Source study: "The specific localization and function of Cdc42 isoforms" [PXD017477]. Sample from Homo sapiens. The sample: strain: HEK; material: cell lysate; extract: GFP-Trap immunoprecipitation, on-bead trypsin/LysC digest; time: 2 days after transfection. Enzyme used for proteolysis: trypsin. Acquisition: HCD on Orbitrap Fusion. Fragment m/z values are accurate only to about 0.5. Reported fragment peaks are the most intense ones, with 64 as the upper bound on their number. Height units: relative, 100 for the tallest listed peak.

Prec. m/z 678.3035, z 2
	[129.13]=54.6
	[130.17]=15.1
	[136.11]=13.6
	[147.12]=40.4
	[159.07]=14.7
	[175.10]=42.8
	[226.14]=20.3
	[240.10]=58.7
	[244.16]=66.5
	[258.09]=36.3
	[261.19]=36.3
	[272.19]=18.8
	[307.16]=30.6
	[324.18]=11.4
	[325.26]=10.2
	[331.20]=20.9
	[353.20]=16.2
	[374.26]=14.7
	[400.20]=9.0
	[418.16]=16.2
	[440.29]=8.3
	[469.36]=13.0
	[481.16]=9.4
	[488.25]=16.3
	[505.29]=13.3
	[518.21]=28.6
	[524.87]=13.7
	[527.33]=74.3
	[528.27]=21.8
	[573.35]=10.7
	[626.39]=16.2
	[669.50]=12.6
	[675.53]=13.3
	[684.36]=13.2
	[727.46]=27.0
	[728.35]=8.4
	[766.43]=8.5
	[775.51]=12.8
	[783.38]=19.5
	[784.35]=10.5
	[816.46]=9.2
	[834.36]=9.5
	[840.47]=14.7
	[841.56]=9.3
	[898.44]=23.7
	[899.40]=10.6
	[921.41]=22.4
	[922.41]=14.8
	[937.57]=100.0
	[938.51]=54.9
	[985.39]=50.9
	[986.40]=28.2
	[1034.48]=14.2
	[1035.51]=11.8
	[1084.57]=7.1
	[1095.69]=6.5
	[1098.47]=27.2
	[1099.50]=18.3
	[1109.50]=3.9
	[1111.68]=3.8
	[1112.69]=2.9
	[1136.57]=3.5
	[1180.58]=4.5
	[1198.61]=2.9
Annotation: {"y1": 147.12, "y2": 261.19, "y3": 374.26, "y4": 505.29, "y6": 783.38, "y7": 898.44, "y8": 985.39, "y9": 1098.47, "b2": 258.09, "b5": 573.35, "y1-H2O": 129.13, "y2-NH3": 244.16, "y4-NH3": 488.25, "b2-H2O": 240.10, "b3-H2O": 353.20, "b4-H2O": 440.29, "b7-NH3": 834.36, "precursor-H2O²⁺": 669.50, "y6 isotope": 784.35, "y7 isotope": 899.40, "y8 isotope": 986.40, "y9 isotope": 1099.50}
Ranked matches:
- EQLSDMM(ox)MINK | tentative
- EQLSDM(ox)MMINK | speculative
The fragments leave the site open.
Protein's organism: Homo sapiens | Neutral mass: 1354.592 Da